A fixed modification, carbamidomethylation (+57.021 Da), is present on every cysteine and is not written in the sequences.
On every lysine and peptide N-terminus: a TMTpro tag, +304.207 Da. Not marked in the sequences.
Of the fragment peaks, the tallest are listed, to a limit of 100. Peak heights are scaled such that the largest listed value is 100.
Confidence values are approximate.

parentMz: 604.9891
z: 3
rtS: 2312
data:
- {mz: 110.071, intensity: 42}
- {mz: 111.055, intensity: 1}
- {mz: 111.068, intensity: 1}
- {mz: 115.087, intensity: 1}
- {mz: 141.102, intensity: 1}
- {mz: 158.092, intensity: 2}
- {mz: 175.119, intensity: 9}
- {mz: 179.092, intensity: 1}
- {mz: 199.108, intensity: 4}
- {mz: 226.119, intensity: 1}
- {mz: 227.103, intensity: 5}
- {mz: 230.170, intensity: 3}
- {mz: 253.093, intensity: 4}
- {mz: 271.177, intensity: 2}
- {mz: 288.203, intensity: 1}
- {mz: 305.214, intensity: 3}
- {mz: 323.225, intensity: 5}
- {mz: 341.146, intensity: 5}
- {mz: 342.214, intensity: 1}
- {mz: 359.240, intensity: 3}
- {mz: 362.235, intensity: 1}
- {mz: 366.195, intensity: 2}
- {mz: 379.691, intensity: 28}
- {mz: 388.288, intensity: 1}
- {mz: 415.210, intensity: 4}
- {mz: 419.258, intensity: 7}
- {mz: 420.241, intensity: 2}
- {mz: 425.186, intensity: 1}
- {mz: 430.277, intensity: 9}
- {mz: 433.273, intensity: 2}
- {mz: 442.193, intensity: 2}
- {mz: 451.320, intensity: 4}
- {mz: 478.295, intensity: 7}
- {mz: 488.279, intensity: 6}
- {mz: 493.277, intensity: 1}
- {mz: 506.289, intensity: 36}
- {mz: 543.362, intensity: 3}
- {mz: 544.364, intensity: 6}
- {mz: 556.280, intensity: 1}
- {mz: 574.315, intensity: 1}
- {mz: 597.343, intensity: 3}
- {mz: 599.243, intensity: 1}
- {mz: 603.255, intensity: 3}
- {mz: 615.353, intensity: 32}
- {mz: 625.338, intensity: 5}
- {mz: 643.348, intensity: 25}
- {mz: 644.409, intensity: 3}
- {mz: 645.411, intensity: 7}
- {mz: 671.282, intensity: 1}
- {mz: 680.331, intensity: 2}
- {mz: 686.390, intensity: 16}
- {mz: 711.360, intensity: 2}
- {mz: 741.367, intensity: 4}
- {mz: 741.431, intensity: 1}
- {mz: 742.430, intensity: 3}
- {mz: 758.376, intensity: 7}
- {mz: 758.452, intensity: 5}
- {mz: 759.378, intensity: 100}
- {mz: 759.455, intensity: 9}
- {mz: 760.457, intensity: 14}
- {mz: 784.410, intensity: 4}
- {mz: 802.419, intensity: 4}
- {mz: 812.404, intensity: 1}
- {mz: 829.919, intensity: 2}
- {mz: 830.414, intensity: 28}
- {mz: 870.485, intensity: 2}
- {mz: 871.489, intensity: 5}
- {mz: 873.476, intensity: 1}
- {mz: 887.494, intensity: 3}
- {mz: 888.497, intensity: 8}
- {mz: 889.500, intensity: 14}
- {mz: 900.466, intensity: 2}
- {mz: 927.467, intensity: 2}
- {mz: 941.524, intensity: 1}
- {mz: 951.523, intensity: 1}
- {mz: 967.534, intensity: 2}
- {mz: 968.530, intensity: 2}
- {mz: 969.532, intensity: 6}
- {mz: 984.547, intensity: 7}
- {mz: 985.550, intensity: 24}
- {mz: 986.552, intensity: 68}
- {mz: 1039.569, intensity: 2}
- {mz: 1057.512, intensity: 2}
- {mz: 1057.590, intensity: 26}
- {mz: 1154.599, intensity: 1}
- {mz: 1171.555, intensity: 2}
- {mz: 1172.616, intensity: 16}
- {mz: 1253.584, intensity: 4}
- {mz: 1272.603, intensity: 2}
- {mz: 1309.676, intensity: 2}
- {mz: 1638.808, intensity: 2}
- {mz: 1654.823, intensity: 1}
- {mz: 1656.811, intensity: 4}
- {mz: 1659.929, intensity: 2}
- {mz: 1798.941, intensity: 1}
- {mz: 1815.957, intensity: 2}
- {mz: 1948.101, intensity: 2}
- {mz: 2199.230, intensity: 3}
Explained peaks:
175.119,y1
288.203,y2
359.240,y3
430.277,y4
543.362,y5
644.409,y6
758.452,y7
887.494,y8
984.547,y9
362.235,b1
419.258,b2
506.289,b3
643.348,b4
758.376,b5
379.691,b5++
415.210,b6++
158.092,y1-NH3
271.177,y2-NH3
342.214,y3-NH3
741.431,y7-NH3
488.279,b3-H2O
625.338,b4-H2O
478.295,a3
615.353,a4
341.146,internal PEN
442.193,internal PENT
110.071,imm. H
305.214,cleaved tag
Peptide: GGSHDAPENTLAAIR [99%]
Mods: only the fixed ones | Chemical formula: C70[13C]7H126N22[15N]2O26 | Share of listed intensity explained: 36% | Backbone bonds with an ion: 14 of 14 | Observed mass: 1811.945 Da

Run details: The material is from Rattus norvegicus. Conditions of this sample: material: hippocampus; time: young adult (8 weeks old at start); tmt mix: ethanol gavage and water gavage rats; fraction: 15. Proteolysis was carried out with trypsin. Instrument used: Q Exactive HF.